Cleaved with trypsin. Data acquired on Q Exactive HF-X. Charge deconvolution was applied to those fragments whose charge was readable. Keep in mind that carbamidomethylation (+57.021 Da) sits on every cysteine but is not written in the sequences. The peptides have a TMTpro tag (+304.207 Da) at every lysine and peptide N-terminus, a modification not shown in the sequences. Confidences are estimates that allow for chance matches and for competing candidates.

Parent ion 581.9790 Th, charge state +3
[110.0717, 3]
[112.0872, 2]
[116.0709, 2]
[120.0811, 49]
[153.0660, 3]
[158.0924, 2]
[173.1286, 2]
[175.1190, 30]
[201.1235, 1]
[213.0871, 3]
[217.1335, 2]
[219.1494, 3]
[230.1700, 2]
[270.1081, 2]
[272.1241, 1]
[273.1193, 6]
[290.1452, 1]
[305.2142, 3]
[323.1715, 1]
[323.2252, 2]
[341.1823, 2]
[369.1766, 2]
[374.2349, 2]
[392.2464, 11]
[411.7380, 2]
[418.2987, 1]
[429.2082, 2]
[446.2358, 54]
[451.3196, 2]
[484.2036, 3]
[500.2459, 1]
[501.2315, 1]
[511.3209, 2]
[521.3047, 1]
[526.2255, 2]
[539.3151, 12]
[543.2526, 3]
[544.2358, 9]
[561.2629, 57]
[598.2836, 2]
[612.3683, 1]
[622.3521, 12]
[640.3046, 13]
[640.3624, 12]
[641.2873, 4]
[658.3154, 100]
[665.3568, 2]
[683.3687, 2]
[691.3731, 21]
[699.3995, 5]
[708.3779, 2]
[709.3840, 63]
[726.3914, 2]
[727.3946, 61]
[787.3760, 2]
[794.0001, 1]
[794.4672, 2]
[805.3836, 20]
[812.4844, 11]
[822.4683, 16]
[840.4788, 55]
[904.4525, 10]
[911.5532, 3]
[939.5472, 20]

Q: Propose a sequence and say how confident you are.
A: SFTSLVFPN[+0.9840]GVDR
Posterior probability: 0.99

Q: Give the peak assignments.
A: y1 +R at 175.1190, y2 +D at 290.1452, y4 +GV at 446.2358, y5 +N[+0.9840] at 561.2629, y6 +P at 658.3154, y7 +F at 805.3836, y8 +V at 904.4525, b1 +S at 392.2464, b2 +F at 539.3151, b3 +T at 640.3624, b4 +S at 727.3946, b5 +L at 840.4788, b6 +V at 939.5472, y1-NH3 at 158.0924, y2-NH3 at 273.1193, y4-NH3 at 429.2082, y5-H2O at 543.2526, y5-NH3 at 544.2358, y6-H2O at 640.3046, y6-NH3 at 641.2873, y7-H2O at 787.3760, b2-H2O at 521.3047, b3-H2O at 622.3521, b4-H2O at 709.3840, b5-H2O at 822.4683, a2 at 511.3209, a3 at 612.3683, a4 at 699.3995, a5 at 812.4844, a6 at 911.5532, int(SL-CO) at 173.1286, int(SL) at 201.1235, int(PN[+0.9840]) at 213.0871, int(PN[+0.9840]G) at 270.1081, int(N[+0.9840]GV) at 272.1241, int(PN[+0.9840]GV) at 369.1766, int(PN[+0.9840]GVD) at 484.2036, Imm-R-NH3 at 112.0872, Imm-F at 120.0811, tag ion at 305.2142

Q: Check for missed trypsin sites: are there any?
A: None were missed.

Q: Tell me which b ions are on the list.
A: b1, b2, b3, b4, b5 and b6.

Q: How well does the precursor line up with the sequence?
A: Theoretical m/z 581.9794; mass error -0.7 ppm.